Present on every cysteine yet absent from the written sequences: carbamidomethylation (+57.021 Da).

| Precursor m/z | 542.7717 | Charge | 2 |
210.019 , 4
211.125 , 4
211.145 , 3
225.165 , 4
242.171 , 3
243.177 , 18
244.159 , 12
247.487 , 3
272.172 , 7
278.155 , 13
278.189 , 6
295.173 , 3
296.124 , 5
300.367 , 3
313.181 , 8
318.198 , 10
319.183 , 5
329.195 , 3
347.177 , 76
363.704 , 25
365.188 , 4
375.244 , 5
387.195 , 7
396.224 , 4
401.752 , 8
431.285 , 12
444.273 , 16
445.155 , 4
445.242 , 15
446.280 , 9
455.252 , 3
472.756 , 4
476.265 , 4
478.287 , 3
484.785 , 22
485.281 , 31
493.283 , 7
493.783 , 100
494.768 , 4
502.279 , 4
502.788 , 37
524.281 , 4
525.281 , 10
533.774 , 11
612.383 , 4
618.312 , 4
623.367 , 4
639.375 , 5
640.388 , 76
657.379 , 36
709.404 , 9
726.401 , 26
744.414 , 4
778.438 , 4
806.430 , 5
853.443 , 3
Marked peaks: 446.280 is y4, 272.172 is y5 2+, 640.388 is y6, 278.155 is b2, 445.155 is b3, 623.367 is y6-NH3, 709.404 is y7-H3PO4, 347.177 is b3-H3PO4, 806.430 is b8-H3PO4, 493.783 is prec-H3PO4 2+
Candidates, best first:
1. R[+6.0201]DS[+79.9663]PPPPAR[+6.0201] (confidence 0.99)
Chemical formula: C30[13C]12H70N15O16P
Calculated mass: 1083.5265 Da
Precursor mass error: +2.1 ppm
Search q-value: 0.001
Order not shown by the fragments: R1-D2, P6-R9

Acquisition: Sample origin: Homo sapiens. Conditions of this sample: strain: Jurkat (CD22BBz CAR clone) co-incubated with NALM6; material: cells; time: 15 min co-incubation; extract: phosphopeptides (TiO2 and Fe-NTA enrichment); fraction: high pH fraction 11. Digestion: trypsin. MS2 spectra: HCD, acquired on Q Exactive HF-X.